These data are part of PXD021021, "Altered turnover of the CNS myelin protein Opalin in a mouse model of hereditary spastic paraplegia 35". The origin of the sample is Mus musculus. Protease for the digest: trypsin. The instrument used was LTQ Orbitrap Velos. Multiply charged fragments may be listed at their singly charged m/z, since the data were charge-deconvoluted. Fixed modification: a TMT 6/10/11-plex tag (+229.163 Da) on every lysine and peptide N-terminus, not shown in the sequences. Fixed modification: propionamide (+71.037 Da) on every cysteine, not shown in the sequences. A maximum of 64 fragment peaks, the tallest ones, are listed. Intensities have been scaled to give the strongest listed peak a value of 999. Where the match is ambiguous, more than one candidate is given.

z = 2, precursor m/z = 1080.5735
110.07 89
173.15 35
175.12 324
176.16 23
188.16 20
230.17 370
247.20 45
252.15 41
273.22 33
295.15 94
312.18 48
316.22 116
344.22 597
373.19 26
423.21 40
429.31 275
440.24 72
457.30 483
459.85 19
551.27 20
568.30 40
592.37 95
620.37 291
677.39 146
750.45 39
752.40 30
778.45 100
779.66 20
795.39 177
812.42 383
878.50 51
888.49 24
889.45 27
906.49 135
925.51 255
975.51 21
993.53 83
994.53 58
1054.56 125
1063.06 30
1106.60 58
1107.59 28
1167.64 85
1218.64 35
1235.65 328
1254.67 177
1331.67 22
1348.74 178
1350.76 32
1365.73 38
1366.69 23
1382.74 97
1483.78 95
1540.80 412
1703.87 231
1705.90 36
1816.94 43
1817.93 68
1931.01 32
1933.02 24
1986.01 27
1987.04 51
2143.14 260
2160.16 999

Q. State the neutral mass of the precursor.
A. First m/z − 1.00728, then × 2: 2159.132 Da.

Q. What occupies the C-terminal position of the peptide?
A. Arginine (R).

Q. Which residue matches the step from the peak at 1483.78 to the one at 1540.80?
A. The gap equals 57.02 and corresponds to glycine (G), which has a residue mass of 57.02.

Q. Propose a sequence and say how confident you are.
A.
#1 NLYGTQSLELPFQGAHR (prob. 0.99)

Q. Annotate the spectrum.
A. immonium H at 110.07 | y1 at 175.12 | whole tag at 230.17 | y2-NH3 at 295.15 | y2 at 312.18 | a1 at 316.22 | b1 at 344.22 | internal PFQ at 373.19 | y4-NH3 at 423.21 | a2 at 429.31 | y4 at 440.24 | b2 at 457.30 | y5-NH3 at 551.27 | y5 at 568.30 | a3 at 592.37 | b3 at 620.37 | b4 at 677.39 | a5 at 750.45 | b5 at 778.45 | y7-NH3 at 795.39 | y7 at 812.42 | a6 at 878.50 | b6-H2O at 888.49 | b6 at 906.49 | y8 at 925.51 | b7-H2O at 975.51 | b7 at 993.53 | y9 at 1054.56 | b8 at 1106.60 | y10 at 1167.64 | b9-NH3 at 1218.64 | b9 at 1235.65 | y11 at 1254.67 | b10 at 1348.74 | y12 at 1382.74 | y13 at 1483.78 | y14 at 1540.80 | y15 at 1703.87 | y16 at 1816.94 | precursor at 2160.16

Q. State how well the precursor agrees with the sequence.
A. Theory gives m/z 1080.5736; the error is then -0.1 ppm.